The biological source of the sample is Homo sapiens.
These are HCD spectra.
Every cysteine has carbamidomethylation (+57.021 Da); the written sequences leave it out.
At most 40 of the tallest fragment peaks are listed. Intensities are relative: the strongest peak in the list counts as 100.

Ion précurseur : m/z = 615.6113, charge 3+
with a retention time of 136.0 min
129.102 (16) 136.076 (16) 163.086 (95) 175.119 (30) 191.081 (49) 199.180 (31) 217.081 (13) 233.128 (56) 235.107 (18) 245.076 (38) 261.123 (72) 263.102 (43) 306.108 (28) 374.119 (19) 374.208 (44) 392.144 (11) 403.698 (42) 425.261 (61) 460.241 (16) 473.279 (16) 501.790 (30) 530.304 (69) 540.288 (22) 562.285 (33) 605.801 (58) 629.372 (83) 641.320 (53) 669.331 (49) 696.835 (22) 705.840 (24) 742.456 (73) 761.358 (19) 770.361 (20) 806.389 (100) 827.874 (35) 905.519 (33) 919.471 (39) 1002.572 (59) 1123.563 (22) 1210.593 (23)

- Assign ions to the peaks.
  175.119,y1
425.261,y3
540.288,y4
669.331,y5
806.389,y6
403.698,y6²⁺
919.471,y7
460.241,y7²⁺
1123.563,y9
562.285,y9²⁺
1210.593,y10
605.801,y10²⁺
641.320,y11²⁺
705.840,y12²⁺
770.361,y13²⁺
827.874,y14²⁺
191.081,b1
306.108,b2
696.835,y12-H2O²⁺
761.358,y13-H2O²⁺
163.086,a1
217.081,internal DE-CO
245.076,internal DE
374.119,internal DEE

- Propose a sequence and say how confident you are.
  * [Carbamyl]-FDEEASGFIHEDHLR (prob. 99%)

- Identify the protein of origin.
  Myosin regulatory light polypeptide 9 (MYL9, P24844), residues 110 to 124.

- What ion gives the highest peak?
  The signal at m/z 806.389 is annotated y6: the last 6 residues (HEDHLR), charge 1+.

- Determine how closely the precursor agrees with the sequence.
  From the calculated m/z, 615.6115, an error of -0.3 ppm follows.

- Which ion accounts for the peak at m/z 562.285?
  The peak at m/z 562.285 is the ion y9²⁺, which here means the last 9 residues (GFIHEDHLR), charge 2+.